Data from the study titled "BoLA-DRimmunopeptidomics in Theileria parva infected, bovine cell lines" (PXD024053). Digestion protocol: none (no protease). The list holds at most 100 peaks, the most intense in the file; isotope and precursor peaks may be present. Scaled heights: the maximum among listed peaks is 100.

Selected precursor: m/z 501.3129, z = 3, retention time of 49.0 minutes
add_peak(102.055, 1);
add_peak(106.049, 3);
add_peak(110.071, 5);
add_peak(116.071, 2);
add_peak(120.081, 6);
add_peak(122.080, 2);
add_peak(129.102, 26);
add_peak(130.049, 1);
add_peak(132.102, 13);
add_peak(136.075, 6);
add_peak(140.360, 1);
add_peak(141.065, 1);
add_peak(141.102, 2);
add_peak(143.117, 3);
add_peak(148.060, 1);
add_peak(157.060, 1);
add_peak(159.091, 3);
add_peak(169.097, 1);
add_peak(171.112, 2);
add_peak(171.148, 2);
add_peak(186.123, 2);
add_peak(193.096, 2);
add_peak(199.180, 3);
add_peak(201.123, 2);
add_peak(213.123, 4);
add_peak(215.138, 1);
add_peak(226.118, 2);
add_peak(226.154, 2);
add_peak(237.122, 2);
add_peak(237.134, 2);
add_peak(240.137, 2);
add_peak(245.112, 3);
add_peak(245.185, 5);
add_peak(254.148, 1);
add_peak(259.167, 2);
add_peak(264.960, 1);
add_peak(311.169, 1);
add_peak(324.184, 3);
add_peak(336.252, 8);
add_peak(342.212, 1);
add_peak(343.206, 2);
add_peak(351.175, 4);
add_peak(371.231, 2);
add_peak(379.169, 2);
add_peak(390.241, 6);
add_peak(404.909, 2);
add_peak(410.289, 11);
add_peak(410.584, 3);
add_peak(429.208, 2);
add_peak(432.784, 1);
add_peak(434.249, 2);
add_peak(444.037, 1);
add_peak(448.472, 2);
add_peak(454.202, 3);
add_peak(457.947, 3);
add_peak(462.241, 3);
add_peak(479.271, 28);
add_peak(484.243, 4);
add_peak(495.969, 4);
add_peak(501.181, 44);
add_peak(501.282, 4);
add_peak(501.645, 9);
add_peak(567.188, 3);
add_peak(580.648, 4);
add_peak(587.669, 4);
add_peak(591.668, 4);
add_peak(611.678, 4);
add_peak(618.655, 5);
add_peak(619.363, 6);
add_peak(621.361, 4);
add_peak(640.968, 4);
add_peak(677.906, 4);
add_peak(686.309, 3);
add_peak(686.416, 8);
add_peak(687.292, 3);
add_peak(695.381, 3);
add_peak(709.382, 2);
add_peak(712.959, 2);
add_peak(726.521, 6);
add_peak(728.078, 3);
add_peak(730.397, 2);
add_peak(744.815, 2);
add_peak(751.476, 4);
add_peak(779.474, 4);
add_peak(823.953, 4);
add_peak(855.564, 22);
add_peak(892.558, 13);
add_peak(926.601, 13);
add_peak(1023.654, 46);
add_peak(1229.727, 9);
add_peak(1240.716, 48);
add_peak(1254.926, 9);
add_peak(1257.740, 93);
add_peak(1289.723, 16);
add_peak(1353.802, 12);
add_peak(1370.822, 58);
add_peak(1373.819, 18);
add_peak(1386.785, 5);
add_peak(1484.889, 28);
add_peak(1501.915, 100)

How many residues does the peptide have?
Length: 13 residues.

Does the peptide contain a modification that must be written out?
No, none to report.

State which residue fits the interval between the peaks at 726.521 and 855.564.
They sit 129.043 apart, and that matches glutamate (E) (residue mass 129.043).

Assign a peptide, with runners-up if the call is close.
KNVHPAEVRLLIL
Confidence: confident

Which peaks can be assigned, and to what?
1501.915 is parent, 1257.740 is b11, 1370.822 is b12, 1240.716 is b11-NH3, 1023.654 is y9, 479.271 is b4, 855.564 is y7, 1373.819 is y12, 132.102 is y1, 926.601 is y8, 1353.802 is b12-NH3, 726.521 is y6, 245.185 is y2, 110.071 is Imm-H, 351.175 is internal NVH, 324.184 is b6++, 462.241 is b4-NH3, 226.118 is b2-NH3, 237.134 is internal VH, 240.137 is b4++, 141.102 is internal PA-CO, 169.097 is internal PA, 342.212 is b3, 102.055 is Imm-E

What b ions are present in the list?
b3, b4, b6, b11 and b12.

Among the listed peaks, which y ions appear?
y1, y2, y6, y7, y8, y9 and y12.